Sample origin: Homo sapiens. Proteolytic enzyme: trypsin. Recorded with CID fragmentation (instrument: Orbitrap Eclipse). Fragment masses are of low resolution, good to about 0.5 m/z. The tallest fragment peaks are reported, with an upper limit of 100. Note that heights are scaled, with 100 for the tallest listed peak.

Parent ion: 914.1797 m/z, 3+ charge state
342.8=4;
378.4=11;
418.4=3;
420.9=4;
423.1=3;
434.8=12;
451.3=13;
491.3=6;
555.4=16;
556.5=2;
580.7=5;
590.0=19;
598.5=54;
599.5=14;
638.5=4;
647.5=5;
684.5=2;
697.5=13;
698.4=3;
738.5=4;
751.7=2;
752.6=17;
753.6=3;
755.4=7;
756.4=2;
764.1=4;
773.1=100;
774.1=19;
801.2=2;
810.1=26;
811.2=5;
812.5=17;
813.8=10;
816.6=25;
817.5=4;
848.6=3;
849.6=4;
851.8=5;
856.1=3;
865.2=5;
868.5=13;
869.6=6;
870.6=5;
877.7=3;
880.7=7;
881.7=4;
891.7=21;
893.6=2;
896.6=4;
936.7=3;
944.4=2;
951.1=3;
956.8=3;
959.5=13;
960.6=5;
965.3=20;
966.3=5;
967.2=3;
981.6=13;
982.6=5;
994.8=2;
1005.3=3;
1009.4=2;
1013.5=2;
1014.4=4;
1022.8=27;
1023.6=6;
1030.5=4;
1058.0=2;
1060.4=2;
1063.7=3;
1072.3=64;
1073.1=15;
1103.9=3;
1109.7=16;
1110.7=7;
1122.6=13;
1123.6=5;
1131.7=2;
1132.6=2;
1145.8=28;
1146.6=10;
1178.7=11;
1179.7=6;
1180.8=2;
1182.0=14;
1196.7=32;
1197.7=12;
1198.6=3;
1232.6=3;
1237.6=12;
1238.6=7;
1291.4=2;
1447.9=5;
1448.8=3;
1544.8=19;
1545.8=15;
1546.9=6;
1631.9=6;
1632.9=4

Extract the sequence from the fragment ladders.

The precursor ion at m/z 914.1797 carries charge 3+, so its neutral mass is 2739.517 Da.

y-ion series, C-terminus onward, starting at 19.018 (water plus a proton):
y1 451.3: +432.3 = K(+304.21)
y2 598.5: +147.2 = F
y3 697.5: +99.0 = V
y4 812.5: +115.0 = D
y5 959.5: +147.0 = F
y6 1122.6: +163.1 = Y
y7 1237.6: +115.0 = D
y9 1447.9: +210.3 = a gap that could be L/I + P
y10 1544.8: +96.9 = P
y11 1631.9: +87.1 = S
Gap from the last y ion to MH+: 1108.6 = an open gap

b series, reading in from the N-terminus, initial value a proton (1.007):
b1 418.4: +417.4 = L/I with the terminal +304.21
b3 684.5: +266.1 = a gap that could be E + H
b4 755.4: +70.9 = A
b5 868.5: +113.1 = L/I
b6 981.6: +113.1 = L/I
b7 1109.7: +128.1 = Q
b8 1196.7: +87.0 = S

So far the sequence reads (tmtpro)-L{266.1}ALLQSP{210.3}DYFDVFK(tmtpro), with masses in place of the unread parts. Read L as L or I.

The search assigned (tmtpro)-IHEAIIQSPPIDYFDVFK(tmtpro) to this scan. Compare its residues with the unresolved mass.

The gap of 266.1 is HE, calculated 266.102.
The gap of 210.3 is PI, calculated 210.137.
The peptide's calculated mass is 2739.513 Da.

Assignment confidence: 99%
Marked peaks: 378.4 is b4++; 418.4 is b1; 434.8 is b5++; 451.3 is y1; 555.4 is b2 or b7++; 590.0 is b8-H2O++; 598.5 is y2; 599.5 is y2 isotope; 647.5 is b9++; 684.5 is b3; 697.5 is y3; 698.4 is y3 isotope; 752.6 is b11++; 755.4 is b4; 756.4 is b4 isotope; 773.1 is y10++; 810.1 is b12++; 812.5 is y4; 816.6 is y11++; 868.5 is b5; 869.6 is b5 isotope; 880.7 is y12++; 891.7 is b13++; 959.5 is y5; 960.6 is y5 isotope; 965.3 is b14++; 981.6 is b6; 982.6 is b6 isotope; 1022.8 is b15++; 1072.3 is b16++; 1109.7 is b7; 1110.7 is b7 isotope; 1122.6 is y6; 1123.6 is y6 isotope; 1145.8 is b17++; 1178.7 is b8-H2O; 1196.7 is b8; 1197.7 is b8 isotope; 1237.6 is y7; 1238.6 is y7 isotope; 1447.9 is y9; 1448.8 is y9 isotope; 1544.8 is y10; 1545.8 is y10 isotope; 1631.9 is y11; 1632.9 is y11 isotope